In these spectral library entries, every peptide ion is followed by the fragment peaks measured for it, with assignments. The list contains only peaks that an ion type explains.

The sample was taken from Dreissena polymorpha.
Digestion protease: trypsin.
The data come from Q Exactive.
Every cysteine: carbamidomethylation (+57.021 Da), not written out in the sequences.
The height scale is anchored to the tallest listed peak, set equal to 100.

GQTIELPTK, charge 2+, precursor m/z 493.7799
70.07	19	immonium P
74.06	3	immonium T
84.05	17	immonium E-H2O
84.08	28	immonium K-NH3
86.10	52	immonium L/I
101.07	3	immonium Q
102.06	13	immonium E
129.10	36	y1-H2O
130.09	12	y1-NH3
147.11	26	y1
158.09	4	a2
169.06	50	b2-NH3
171.11	3	internal PT-CO
186.09	48	b2
187.14	14	internal TI-CO
197.13	4	internal TI-H2O
199.11	12	internal PT
211.14	3	internal LP
215.14	15	internal TI
243.13	7	internal IE
248.16	14	y2
269.12	11	b3-H2O
270.11	10	b3-NH3
287.13	3	b3
327.20	11	y3-H2O
344.18	13	internal TIE
345.21	100	y3
458.30	29	y4
569.33	7	y5-H2O
587.34	30	y5
700.42	17	y6
801.47	31	y7
How sure: 99%

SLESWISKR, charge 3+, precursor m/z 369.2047
84.05	5	immonium E-H2O
84.08	11	immonium K-NH3
86.10	69	immonium L/I
102.06	8	immonium E
112.09	4	immonium R-NH3
158.09	5	y1-NH3
159.09	59	immonium W
173.13	100	a2
175.12	57	y1
201.12	10	b2
216.13	6	internal SK
246.12	8	internal SW-CO
274.12	9	internal SW
303.21	6	y2
345.21	7	y5 2+
373.22	5	y3-NH3
388.73	4	y6 2+
390.25	48	y3
444.24	10	y7-H2O 2+
486.31	2	y4-NH3
503.33	45	y4
689.41	14	y5
776.44	8	y6
How sure: 99%

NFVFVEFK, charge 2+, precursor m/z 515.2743
72.08	13	immonium V
84.08	8	immonium K-NH3
87.06	4	a1
102.06	1	immonium E
120.08	100	immonium F
129.10	11	y1-H2O
130.09	4	y1-NH3
147.11	10	y1
201.12	1	internal VE-CO
219.15	13	internal FV-CO
229.12	4	internal VE
234.12	38	a2
245.09	3	b2-NH3
247.14	14	internal FV
262.12	9	b2
294.18	21	y2
343.18	1	b3-H2O
346.21	3	internal VFV
361.19	5	b3
376.19	8	internal FVE
405.21	9	y3-H2O
423.22	6	y3
522.29	7	y4
669.36	14	y5
768.43	10	y6
How sure: 99%